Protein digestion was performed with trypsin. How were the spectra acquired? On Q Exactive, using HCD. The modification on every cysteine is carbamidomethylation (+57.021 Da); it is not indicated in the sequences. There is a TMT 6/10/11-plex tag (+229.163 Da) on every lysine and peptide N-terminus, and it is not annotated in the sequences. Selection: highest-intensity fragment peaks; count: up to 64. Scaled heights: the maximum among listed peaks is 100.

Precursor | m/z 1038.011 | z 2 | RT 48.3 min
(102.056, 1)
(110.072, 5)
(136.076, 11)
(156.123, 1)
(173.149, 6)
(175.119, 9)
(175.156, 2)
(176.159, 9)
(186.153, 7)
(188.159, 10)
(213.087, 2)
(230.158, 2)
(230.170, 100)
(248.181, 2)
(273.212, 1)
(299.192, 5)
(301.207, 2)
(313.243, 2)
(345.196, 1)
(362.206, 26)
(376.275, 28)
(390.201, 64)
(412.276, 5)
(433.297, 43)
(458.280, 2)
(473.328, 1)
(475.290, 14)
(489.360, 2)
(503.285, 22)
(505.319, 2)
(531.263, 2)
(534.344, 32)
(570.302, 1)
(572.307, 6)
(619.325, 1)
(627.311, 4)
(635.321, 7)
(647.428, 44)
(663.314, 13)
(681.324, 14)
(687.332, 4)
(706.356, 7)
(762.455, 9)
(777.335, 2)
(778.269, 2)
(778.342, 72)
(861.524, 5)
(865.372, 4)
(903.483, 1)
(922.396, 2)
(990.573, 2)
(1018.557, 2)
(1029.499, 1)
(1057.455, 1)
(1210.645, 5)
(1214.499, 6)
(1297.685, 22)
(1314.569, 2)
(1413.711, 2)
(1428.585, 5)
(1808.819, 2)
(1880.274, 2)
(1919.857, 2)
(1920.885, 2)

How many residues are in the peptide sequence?
14 amino acid residues.

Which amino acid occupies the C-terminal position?
Lysine [K].

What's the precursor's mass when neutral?
From (m/z − 1.00728) × 2 we get 2074.007 Da.

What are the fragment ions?
376.275 is y1 +K, 433.297 is y2 +G, 534.344 is y3 +T, 647.428 is y4 +I, 762.455 is y5 +D, 861.524 is y6 +V, 990.573 is y7 +E, 1210.645 is y9 +GY, 1297.685 is y10 +S, 390.201 is b1 +C, 503.285 is b2 +I, 663.314 is b3 +C, 778.342 is b4 +N(+0.98), 865.372 is b5 +S, 922.396 is b6 +G, 1214.499 is b8 +YE, 1428.585 is b10 +VD, 362.206 is a1, 475.290 is a2, 635.321 is a3, 1029.499 is prec-NH3(2+), 102.056 is immonium E, 136.076 is immonium Y, 230.170 is tag ion

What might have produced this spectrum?
1) CICN(+0.98)SGYEVDITGK (prob. 99%)

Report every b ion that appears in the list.
b1, b2, b3, b4, b5, b6, b8 and b10.

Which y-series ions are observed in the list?
y1, y2, y3, y4, y5, y6, y7, y9 and y10.

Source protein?
Fibrillin-1 (Fbn1, Q61554), residues 750 to 763.

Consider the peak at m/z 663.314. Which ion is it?
The signal at m/z 663.314 corresponds to b3, namely the first 3 residues (CIC), charge 1+.